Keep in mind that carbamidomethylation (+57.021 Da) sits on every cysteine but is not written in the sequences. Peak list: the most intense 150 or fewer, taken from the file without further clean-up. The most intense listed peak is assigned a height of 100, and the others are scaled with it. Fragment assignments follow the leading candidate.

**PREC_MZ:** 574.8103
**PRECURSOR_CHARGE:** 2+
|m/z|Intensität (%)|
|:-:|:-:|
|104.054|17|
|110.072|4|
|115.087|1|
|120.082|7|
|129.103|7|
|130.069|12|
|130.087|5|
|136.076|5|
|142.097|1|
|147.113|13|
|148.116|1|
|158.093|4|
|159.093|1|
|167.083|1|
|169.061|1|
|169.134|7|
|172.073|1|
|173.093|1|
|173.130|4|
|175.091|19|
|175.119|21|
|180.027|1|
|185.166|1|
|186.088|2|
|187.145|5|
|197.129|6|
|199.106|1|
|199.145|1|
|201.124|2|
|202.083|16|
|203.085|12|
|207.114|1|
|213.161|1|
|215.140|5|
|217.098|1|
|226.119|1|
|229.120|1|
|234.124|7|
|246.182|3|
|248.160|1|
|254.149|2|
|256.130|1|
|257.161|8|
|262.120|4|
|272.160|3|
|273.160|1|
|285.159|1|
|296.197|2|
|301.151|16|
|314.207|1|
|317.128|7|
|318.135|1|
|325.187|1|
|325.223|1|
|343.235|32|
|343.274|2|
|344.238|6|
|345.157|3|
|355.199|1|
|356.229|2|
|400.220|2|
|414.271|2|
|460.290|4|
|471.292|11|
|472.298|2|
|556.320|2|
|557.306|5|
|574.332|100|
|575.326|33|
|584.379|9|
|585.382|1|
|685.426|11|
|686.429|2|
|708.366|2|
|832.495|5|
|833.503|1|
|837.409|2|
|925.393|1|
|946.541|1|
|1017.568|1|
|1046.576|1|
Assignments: y1+ at 147.113, y2+ at 246.182, y3+ at 343.235, y4+ at 414.271, y5+ at 471.292, y6+ at 584.379, y7+ at 685.426, y8+ at 832.495, y9+ at 946.541, y10+ at 1017.568, b3+ at 317.128, y1-H2O+ at 129.103, y1-NH3+ at 130.087, y3-H2O+ at 325.223, a2+ at 175.091, internal AN-CO at 158.093, internal PV-CO at 169.134, internal AN at 186.088, internal TL-CO at 187.145, internal PV at 197.129, internal TL at 215.140, internal GAP at 226.119, internal NF-CO at 234.124, internal TLG-H2O at 254.149, internal NF at 262.120, internal TLG at 272.160, internal GAPV at 325.187, Imm-M at 104.054, Imm-F at 120.082, y1+ isotope at 148.116, y3+ isotope at 344.238, y5+ isotope at 472.298, y6+ isotope at 585.382, y7+ isotope at 686.429, y8+ isotope at 833.503
Leading candidate: MANFTLGAPVK
Chance of being right: 99%
Modified residues: none | Theoretical neutral mass: 1147.6060 Da | Precursor error: +0.1 ppm | Share of listed intensity explained: 43% | Bonds covered: 10 of 10 | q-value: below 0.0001 | Protein: Pre-mRNA-processing factor 19 (NCU11357, A7UWZ9) | Residues: 354-364 | Organism: Neurospora crassa | Stretches of unproven order: none

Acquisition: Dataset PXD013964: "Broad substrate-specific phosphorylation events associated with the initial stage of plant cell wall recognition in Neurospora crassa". The sample is from Neurospora crassa. Conditions of this sample: strain: FGSC 2489; genotype: wild type; medium: Vogel's salts, pre-grown on 2% sucrose; treatment: D-xylose; dose: 2 mM; time: 2 minute. The peptides come from proteins digested with trypsin. The mass spectrometer used for acquisition was Q Exactive.